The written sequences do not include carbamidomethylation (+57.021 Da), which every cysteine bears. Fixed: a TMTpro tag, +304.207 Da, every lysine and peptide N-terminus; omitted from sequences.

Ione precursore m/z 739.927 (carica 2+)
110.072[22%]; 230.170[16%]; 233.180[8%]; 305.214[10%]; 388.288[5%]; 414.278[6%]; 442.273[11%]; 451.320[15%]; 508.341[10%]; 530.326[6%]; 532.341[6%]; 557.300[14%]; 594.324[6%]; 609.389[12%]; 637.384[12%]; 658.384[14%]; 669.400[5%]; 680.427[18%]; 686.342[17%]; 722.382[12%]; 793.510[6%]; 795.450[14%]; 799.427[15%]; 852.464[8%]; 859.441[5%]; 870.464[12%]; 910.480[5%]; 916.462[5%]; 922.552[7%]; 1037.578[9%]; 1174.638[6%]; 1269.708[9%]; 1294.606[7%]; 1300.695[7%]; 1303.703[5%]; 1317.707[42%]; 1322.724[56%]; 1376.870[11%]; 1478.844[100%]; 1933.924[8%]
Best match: HDEIATGK
Confidence: 99%
Modified residues: only the fixed ones; Elemental formula: C52[13C]14H109N13[15N]4O20; Share of listed intensity explained: 51%; Bonds covered: 7 of 7; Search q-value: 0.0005; From protein: Astrocytic phosphoprotein PEA-15 (PEA15, A0A9F5JC97); Neutral mass: 1477.839 Da; Residues whose order the peaks leave open: none
Labelled peaks: y1 451.320, y2 508.341, y3 609.389, y4 680.427, y5 793.510, y6 922.552, y7 1037.578, b1 442.273, b2 557.300, b3 686.342, b4 799.427, b5 870.464, a1 414.278, parent 1478.844, H immonium 110.072, intact tag 305.214

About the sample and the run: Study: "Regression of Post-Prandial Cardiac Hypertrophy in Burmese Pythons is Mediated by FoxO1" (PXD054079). The sample comes from Python bivittatus. Experimental condition: material: heart ventricle tissue; mixed: pooled feeding timepoints (TMT multiplex). Digestion enzyme: trypsin. MS instrument: Q Exactive HF-X. Multiply charged fragments may be listed at their singly charged m/z, since the data were charge-deconvoluted.